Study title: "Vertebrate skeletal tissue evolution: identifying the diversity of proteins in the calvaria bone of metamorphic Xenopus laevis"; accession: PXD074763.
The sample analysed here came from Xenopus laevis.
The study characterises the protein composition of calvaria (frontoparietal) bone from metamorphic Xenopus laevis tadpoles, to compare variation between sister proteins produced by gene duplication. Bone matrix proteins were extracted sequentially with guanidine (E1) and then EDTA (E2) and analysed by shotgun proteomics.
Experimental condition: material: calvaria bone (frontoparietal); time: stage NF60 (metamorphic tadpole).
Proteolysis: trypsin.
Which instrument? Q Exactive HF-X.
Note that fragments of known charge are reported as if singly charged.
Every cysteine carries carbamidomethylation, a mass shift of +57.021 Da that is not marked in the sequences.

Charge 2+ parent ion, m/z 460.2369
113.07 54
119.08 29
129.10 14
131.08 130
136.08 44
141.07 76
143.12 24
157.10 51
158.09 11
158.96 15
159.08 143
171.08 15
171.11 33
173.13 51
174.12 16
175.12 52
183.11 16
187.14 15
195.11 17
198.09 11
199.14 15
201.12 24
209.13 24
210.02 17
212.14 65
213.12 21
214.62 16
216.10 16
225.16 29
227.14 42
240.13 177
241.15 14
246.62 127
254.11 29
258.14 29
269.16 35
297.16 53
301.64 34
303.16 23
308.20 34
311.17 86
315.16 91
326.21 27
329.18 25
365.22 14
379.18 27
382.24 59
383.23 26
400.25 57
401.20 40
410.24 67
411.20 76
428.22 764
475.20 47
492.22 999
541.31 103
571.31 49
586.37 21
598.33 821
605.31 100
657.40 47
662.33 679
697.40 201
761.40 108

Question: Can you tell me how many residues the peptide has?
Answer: 9 amino acid residues.

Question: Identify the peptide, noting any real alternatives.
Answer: GTVGLP(ox)GM(ox)R - 90%

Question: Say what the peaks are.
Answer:
| m/z | ion |
|---|---|
| 129.10 | internal VG-CO |
| 131.08 | a2 |
| 141.07 | b2-H2O |
| 143.12 | internal GL-CO |
| 157.10 | internal VG |
| 158.09 | y1-NH3 |
| 159.08 | b2 |
| 171.08 | internal P(ox)G |
| 171.11 | internal GL |
| 173.13 | internal TV-CO |
| 175.12 | y1 |
| 183.11 | internal TV-H2O |
| 199.14 | internal LP(ox)-CO |
| 201.12 | internal TV |
| 214.62 | y4-CH4SO++ |
| 227.14 | internal LP(ox) |
| 240.13 | b3-H2O |
| 246.62 | y4++ |
| 258.14 | b3 |
| 297.16 | b4-H2O |
| 303.16 | y5++ |
| 315.16 | b4 |
| 379.18 | y3 |
| 383.23 | internal VGLP(ox) |
| 410.24 | b5-H2O |
| 428.22 | y4-CH4SO |
| 475.20 | y4-NH3 |
| 492.22 | y4 |
| 541.31 | y5-CH4SO |
| 598.33 | y6-CH4SO |
| 605.31 | y5 |
| 662.33 | y6 |
| 697.40 | y7-CH4SO |
| 761.40 | y7 |

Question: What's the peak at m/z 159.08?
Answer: m/z 159.08 is labelled b2, which refers to the first 2 residues (GT), charge 1+.

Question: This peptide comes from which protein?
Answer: Collagen alpha-1(II) chain (col1a1.S, Q802B5), residues 945 to 953 (other genes whose proteins hold it: 3).

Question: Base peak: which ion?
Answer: The ion y4 gives the peak at m/z 492.22; it corresponds to the last 4 residues (PGMR), charge 1+.